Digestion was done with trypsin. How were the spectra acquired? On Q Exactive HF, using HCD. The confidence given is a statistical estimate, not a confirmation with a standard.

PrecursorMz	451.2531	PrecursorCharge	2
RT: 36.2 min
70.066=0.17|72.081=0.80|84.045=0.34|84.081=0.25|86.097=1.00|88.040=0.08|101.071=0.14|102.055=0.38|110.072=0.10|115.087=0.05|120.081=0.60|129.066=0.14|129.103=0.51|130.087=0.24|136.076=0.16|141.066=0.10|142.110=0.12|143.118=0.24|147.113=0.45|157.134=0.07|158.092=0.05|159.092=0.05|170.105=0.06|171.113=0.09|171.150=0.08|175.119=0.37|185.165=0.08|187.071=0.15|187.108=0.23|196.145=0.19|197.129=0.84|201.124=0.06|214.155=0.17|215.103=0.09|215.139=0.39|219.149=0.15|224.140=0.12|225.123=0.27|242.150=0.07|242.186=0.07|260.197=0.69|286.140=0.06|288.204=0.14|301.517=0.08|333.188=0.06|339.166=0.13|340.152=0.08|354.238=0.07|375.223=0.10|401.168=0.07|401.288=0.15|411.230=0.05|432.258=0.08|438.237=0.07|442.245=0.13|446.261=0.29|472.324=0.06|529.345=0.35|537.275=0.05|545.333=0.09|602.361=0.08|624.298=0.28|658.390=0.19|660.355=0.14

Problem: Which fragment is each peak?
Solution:
72.08,imm(V)
84.05,imm(Q-NH3)
84.08,imm(K-NH3)
86.10,imm(L/I)
88.04,imm(D)
101.07,a1
129.10,y1-H2O
130.09,y1-NH3
143.12,VA-CO internal
147.11,y1
171.11,VA internal
187.07,AD internal
187.11,DV-CO internal
214.16,a2
215.10,DV internal
224.14,b2-H2O
225.12,b2-NH3
242.15,b2
242.19,y2-H2O
260.20,y2
286.14,DVA internal
339.17,b3-H2O
340.15,b3-NH3
375.22,y3
401.17,DVAD internal
438.24,b4-H2O
442.25,prec-H2O 2+
446.26,y4
545.33,y5
624.30,b6-H2O
660.36,y6

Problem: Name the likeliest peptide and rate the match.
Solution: QLDVADLK (99%)

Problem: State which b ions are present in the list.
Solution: b2.

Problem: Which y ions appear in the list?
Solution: y1, y2, y3, y4, y5 and y6.

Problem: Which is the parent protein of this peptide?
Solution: TlpA family protein disulfide reductase (OGH68_21000, A0ABY6ICW1), residues 70 to 77.